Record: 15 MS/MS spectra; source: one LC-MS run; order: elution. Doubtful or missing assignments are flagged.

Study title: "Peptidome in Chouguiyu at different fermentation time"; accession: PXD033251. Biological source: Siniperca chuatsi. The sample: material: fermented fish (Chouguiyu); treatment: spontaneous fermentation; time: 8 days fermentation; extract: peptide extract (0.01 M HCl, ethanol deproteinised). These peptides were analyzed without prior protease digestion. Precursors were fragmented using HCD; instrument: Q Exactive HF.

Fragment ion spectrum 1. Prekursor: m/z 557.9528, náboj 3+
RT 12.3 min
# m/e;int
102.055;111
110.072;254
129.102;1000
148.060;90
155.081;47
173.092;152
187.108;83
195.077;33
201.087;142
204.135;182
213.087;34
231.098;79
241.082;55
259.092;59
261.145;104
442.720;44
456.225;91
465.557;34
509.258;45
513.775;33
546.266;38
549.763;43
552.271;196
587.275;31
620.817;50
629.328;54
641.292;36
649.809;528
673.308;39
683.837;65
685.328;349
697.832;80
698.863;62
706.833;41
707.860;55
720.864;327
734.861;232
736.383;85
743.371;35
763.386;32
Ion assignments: 102.055 is immonium E; 173.092 is a2; 187.108 is y2-NH3; 201.087 is b2; 204.135 is y2; 552.271 is precursor-NH3³⁺; 641.292 is b12-NH3²⁺; 649.809 is b12²⁺; 685.328 is b13²⁺; 734.861 is b14²⁺; 736.383 is y14²⁺
Candidate sequences:
1) AEVDAEQRRGADAVKG 0.90
Modifications: none
Intensity explained: 42%
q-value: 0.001

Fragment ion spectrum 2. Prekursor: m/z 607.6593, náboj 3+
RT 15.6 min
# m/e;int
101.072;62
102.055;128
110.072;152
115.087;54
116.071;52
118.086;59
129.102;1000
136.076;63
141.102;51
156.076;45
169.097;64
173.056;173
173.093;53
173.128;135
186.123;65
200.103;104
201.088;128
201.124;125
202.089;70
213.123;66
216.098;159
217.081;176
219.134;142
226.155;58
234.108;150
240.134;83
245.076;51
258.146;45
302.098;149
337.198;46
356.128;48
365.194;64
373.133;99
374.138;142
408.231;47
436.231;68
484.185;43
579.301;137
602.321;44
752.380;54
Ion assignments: 102.055 is immonium E; 118.086 is y1; 201.124 is y2-H2O; 219.134 is y2; 240.134 is b2-H2O; 258.146 is b2; 752.380 is b15²⁺
Candidate sequences:
1) KEGGKATVETDTGKTVTV 0.60
2) other 0.40

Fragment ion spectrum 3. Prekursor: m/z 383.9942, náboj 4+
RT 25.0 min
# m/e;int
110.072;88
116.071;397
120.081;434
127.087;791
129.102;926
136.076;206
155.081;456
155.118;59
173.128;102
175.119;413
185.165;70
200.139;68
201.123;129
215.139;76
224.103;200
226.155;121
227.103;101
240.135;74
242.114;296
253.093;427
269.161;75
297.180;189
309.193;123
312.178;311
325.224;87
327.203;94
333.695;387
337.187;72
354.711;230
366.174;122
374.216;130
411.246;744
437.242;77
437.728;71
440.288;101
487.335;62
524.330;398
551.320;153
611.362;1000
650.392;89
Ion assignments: 136.076 is immonium Y; 175.119 is y1; 200.139 is b2; 487.335 is y4; 650.392 is y5
Candidate sequences:
1) AKVLTKEIYAKLR 0.90
Modifications: none
Intensity explained: 8%
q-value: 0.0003
From protein: creatine kinase (C7ASM1)

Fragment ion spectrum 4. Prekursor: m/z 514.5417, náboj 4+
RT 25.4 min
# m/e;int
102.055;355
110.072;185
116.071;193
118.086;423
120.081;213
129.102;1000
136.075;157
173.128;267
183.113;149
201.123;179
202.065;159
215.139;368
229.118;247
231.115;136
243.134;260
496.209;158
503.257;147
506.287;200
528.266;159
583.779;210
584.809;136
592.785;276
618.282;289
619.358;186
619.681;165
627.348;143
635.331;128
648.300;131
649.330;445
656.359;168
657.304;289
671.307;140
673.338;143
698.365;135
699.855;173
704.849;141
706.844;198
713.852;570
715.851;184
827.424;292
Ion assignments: 102.055 is immonium E; 129.102 is y1-H2O; 619.358 is y16³⁺; 671.307 is b6; 706.844 is b13²⁺; 827.424 is b15²⁺
Candidate sequences:
1) AQERADIAESQVNKLRVK 0.60
2) other 0.40

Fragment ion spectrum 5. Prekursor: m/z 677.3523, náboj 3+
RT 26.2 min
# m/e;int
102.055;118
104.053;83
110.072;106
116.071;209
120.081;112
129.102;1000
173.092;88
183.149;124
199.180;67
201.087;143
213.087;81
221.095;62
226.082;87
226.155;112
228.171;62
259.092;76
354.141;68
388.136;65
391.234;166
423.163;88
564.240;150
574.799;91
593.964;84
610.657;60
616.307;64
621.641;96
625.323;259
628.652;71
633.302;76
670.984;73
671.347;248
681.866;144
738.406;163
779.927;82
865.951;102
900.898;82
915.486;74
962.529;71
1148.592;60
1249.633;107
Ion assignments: 102.055 is a1; 129.102 is y1-H2O; 173.092 is a2; 201.087 is b2; 610.657 is y15³⁺; 671.347 is precursor-H2O³⁺; 779.927 is y12²⁺; 865.951 is y14²⁺; 915.486 is y15²⁺
Candidate sequences:
1) EAVGDWRKNIEDKADRK 0.60
2) other 0.40

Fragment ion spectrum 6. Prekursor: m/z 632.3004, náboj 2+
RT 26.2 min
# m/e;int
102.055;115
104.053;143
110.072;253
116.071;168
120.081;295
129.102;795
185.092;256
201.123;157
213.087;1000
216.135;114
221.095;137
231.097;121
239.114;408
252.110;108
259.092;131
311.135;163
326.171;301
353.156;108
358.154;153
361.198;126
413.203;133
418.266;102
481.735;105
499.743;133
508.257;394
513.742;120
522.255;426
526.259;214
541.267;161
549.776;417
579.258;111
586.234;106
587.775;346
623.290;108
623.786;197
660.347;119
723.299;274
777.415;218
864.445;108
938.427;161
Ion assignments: 104.053 is immonium M; 110.072 is immonium H; 185.092 is a2; 201.123 is int. LS; 213.087 is b2; 216.135 is int. SK; 221.095 is y2; 252.110 is int. HN; 326.171 is b3; 358.154 is y3; 413.203 is b4; 513.742 is b9-NH3²⁺; 522.255 is b9²⁺; 526.259 is y9²⁺; 579.258 is b10-NH3²⁺; 586.234 is y5; 587.775 is b10²⁺; 623.290 is precursor-H2O²⁺; 623.786 is precursor-NH3²⁺; 660.347 is b6-H2O; 723.299 is y6; 938.427 is y8
Candidate sequences:
1) PDLSKHNNHMA 0.99
Modifications: none
Intensity explained: 55%
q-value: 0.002
From protein: creatine kinase (C7ASM1)

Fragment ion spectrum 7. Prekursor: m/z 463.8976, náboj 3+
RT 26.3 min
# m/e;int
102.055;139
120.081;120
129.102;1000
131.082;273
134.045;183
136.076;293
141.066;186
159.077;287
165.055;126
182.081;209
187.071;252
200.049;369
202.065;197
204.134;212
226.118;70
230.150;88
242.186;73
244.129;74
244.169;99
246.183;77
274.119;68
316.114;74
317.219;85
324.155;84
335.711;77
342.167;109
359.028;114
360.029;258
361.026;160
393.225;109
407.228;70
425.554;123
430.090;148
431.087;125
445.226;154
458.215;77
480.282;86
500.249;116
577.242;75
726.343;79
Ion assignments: 102.055 is immonium E; 134.045 is y1; 187.071 is y2-H2O; 274.119 is a2; 342.167 is b5-NH3²⁺; 407.228 is b6²⁺; 425.554 is y10³⁺; 458.215 is b3; 577.242 is y5
Candidate sequences:
1) DWRKNIEDKAD 0.90
Modifications: none
Intensity explained: 17%
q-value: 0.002
From protein: Troponin I (B9VJM2)

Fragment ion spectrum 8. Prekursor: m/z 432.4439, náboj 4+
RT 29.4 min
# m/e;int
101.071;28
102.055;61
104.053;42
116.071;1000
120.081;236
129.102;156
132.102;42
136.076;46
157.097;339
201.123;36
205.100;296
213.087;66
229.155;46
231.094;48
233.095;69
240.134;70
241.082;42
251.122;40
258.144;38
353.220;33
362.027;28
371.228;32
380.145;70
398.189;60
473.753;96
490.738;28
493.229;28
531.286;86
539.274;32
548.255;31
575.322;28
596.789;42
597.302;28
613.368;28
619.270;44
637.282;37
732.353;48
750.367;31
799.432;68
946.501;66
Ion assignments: 102.055 is a1; 104.053 is immonium M; 120.081 is immonium F; 231.094 is a2; 241.082 is b2-H2O; 398.189 is y10³⁺; 490.738 is y8²⁺; 548.255 is y9²⁺; 596.789 is y10²⁺
Candidate sequences:
1) EEEFPDLSKHNNHM 0.60
2) other 0.40

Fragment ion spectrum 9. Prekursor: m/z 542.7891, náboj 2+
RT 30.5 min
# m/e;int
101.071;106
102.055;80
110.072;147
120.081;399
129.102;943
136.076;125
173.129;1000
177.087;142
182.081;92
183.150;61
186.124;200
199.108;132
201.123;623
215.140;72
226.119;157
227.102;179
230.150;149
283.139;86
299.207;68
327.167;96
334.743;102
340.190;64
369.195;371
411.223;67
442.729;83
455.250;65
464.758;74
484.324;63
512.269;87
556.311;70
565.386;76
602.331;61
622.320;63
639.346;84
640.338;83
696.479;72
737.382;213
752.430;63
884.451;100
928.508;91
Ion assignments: 101.071 is immonium Q; 120.081 is immonium F; 136.076 is immonium Y; 173.129 is a2; 182.081 is y1; 201.123 is b2; 226.119 is int. PQ; 230.150 is int. TK; 327.167 is int. PQT; 369.195 is y6²⁺; 411.223 is y3; 442.729 is y7²⁺; 512.269 is y4; 556.311 is int. PQTKT; 622.320 is y5-H2O; 737.382 is y6; 884.451 is y7
Candidate sequences:
1) TVFPQTKTY 0.99
Modifications: none
Intensity explained: 56%
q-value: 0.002
From protein: Alpha-hemoglobin A (A0EM53)
Probable second peptide in the scan: KAVGKVIPELNGKLTG, charge 3, m/z 542.00; its peaks: 177.087 is y2; 299.207 is b3; 484.324 is b5; 696.479 is b7; 928.508 is y9

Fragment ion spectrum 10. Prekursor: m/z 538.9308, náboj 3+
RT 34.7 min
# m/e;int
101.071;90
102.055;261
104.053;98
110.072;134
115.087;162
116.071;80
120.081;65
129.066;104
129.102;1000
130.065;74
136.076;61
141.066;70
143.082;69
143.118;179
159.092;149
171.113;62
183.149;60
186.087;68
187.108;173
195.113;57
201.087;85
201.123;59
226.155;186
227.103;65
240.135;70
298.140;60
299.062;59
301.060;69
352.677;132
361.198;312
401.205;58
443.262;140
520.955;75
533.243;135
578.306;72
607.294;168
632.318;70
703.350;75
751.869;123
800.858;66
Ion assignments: 102.055 is a1; 159.092 is immonium W; 201.123 is a2; 298.140 is int. EPA; 361.198 is y2; 533.243 is y4; 632.318 is y5; 703.350 is y6
Candidate sequences:
1) EVKEEPAEAVGDWR 0.90
Modifications: none
Intensity explained: 22%
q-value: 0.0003
From protein: Troponin I (B9VJM2)

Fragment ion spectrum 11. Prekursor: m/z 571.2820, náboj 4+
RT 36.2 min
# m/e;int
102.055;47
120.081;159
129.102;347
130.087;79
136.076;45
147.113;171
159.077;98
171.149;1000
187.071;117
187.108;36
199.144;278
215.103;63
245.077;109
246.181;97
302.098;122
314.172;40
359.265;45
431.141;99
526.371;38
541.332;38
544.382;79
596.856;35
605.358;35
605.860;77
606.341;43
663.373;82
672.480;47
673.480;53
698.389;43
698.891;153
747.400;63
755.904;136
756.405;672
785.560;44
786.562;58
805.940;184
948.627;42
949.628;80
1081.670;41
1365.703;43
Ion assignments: 102.055 is immonium E; 120.081 is immonium F
Candidate sequences:
1) LKAGDSDGDGKIGADEFAAM[+15.9949]VKA 0.60
2) other 0.40
Probable second peptide in the scan: VVDADEMYLKGKLVK, charge 3, m/z 569.98; its peaks: 147.113 is y1; 199.144 is b2; 246.181 is y2; 314.172 is b3; 359.265 is y3; 544.382 is y5; 672.480 is y6; 785.560 is y7; 948.627 is y8

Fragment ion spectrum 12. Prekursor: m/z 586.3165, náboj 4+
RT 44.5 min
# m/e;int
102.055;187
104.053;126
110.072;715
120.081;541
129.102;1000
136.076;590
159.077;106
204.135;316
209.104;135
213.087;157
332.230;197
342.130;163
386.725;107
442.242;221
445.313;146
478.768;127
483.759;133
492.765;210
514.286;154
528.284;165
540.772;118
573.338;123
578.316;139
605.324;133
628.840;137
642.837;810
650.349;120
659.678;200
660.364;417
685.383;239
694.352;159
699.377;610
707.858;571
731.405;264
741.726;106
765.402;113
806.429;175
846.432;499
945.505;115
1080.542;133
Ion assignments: 102.055 is immonium E; 213.087 is b2-H2O; 442.242 is int. ERVG; 514.286 is b9²⁺; 573.338 is y5; 578.316 is b10²⁺; 642.837 is b11²⁺; 660.364 is y6; 699.377 is b12²⁺; 731.405 is y7; 806.429 is b14²⁺; 846.432 is y8; 945.505 is y9
Candidate sequences:
1) TERGRKVAEQELVDASERVGL 0.90
Modifications: none
Intensity explained: 36%
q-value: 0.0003

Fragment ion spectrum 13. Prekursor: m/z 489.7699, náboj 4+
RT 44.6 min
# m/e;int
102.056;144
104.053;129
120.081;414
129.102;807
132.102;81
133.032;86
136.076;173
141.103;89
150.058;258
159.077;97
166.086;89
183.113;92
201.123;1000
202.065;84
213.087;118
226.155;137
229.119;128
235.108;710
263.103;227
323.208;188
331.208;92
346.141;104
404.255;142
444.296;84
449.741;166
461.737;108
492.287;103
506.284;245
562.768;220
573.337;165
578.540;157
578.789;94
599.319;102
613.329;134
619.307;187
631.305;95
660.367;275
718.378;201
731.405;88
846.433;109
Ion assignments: 102.056 is immonium E; 132.102 is y1; 444.296 is y4; 449.741 is b8²⁺; 506.284 is b9²⁺; 573.337 is y5; 613.329 is b11²⁺; 660.367 is y6; 731.405 is y7; 846.433 is y8
Candidate sequences:
1) GRKVAEQELVDASERVGL 0.90
Modifications: none
Intensity explained: 19%
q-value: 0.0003

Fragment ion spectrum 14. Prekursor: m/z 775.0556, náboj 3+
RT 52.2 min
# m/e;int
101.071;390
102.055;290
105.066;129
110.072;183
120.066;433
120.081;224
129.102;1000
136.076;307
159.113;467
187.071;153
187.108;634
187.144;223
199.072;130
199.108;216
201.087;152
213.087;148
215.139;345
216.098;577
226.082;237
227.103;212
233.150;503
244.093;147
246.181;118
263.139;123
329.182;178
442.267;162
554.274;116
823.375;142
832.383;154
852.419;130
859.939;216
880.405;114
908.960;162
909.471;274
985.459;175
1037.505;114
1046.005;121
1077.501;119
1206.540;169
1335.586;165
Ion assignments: 101.071 is immonium Q; 102.055 is a1; 120.066 is y1; 136.076 is immonium Y; 215.139 is y2-H2O; 216.098 is a2; 226.082 is b2-H2O; 233.150 is y2; 244.093 is b2; 329.182 is int. KEA; 442.267 is int. KEAL; 823.375 is b14-H2O²⁺; 832.383 is b14²⁺; 880.405 is b15-NH3²⁺; 1046.005 is b18²⁺; 1077.501 is b9; 1206.540 is b10; 1335.586 is b11
Candidate sequences:
1) ENGEYSRQLEEKEALVSQLT 0.90
Modifications: none
Intensity explained: 46%
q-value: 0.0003

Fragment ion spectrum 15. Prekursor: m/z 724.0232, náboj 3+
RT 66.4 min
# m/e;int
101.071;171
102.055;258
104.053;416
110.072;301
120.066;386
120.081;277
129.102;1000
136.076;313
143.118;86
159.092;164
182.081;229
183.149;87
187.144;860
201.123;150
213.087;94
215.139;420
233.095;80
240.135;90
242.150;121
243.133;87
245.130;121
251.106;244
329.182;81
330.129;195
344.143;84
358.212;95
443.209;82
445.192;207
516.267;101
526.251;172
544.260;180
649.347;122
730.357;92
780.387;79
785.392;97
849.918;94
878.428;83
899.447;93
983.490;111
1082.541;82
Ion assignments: 101.071 is immonium Q; 102.055 is y1-H2O; 104.053 is immonium M; 110.072 is immonium H; 120.066 is y1; 120.081 is immonium F; 187.144 is a2; 215.139 is b2; 233.095 is y2-H2O; 242.150 is int. IQ; 245.130 is int. PF; 251.106 is y2; 330.129 is int. DDV; 344.143 is int. LDD; 358.212 is int. PFI; 445.192 is b4; 516.267 is a5; 526.251 is b5-H2O; 544.260 is b5; 649.347 is int. PGHPFI; 899.447 is y8
Candidate sequences:
1) TLDDVIQTGVDNPGHPFIMT 0.90
Modifications: none
Intensity explained: 61%
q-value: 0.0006
From protein: creatine kinase (C7ASM1)